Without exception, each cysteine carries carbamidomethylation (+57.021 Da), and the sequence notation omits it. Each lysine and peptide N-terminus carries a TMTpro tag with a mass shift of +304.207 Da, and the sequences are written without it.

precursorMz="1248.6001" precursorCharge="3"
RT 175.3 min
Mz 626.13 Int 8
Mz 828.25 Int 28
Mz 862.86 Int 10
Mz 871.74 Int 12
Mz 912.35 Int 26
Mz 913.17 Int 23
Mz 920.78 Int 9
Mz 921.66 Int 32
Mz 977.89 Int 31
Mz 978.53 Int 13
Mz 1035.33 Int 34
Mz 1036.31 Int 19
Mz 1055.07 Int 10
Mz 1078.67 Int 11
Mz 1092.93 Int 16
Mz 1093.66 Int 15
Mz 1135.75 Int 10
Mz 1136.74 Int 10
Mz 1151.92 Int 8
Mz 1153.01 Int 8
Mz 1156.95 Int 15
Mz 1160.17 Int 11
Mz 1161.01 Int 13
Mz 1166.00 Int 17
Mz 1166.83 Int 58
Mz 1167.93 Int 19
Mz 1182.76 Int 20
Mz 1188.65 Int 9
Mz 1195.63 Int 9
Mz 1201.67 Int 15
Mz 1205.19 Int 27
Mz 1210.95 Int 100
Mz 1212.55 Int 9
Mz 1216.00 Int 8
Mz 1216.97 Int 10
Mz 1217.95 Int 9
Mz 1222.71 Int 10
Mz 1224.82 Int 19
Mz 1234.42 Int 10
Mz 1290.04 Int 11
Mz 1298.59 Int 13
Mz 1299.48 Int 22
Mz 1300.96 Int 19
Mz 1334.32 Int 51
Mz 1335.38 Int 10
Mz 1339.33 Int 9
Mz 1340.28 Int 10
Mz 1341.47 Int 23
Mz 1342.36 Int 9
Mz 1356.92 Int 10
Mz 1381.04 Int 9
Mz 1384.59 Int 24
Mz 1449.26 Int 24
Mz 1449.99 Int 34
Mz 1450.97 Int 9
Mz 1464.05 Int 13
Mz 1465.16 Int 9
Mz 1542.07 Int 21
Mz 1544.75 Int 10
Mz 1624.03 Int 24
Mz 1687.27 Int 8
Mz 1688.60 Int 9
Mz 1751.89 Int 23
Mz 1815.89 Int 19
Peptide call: AEERPTFDYLQSVLDDFYTATEGQYQQQP (probable)
Modified residues: only the fixed ones | Calculated monoisotopic mass: 3742.7600 Da | Mass error: +4.9 ppm | Explained intensity: 19% | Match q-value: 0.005 | From protein: Tyrosine-protein kinase Lyn (LYN, P07948) | Protein positions: 484-512 | Neutral mass: 3742.778 Da | Residues the ladder does not order: A1-F7, Y9-Q11, V13-L14, Y18-T19, E22-Q26, Q27-P29
Peak annotations:
626.13: b8 2+
828.25: b11 2+
871.74: b12 2+
977.89: b14 2+
1035.33: b15 2+
1078.67: y9
1092.93: b16 2+
1135.75: b7
1166.00: b17 2+
1298.59: b19 2+
1384.59: b21 2+
1687.27: b26 2+

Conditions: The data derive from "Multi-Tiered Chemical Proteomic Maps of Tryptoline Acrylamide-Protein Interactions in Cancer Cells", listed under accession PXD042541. Material from Homo sapiens was analysed. Experimental condition: strain: Ramos; material: cells. Proteolysis: trypsin. Method used for fragmentation: CID. The fragment scans are low resolution (about ±0.5 m/z).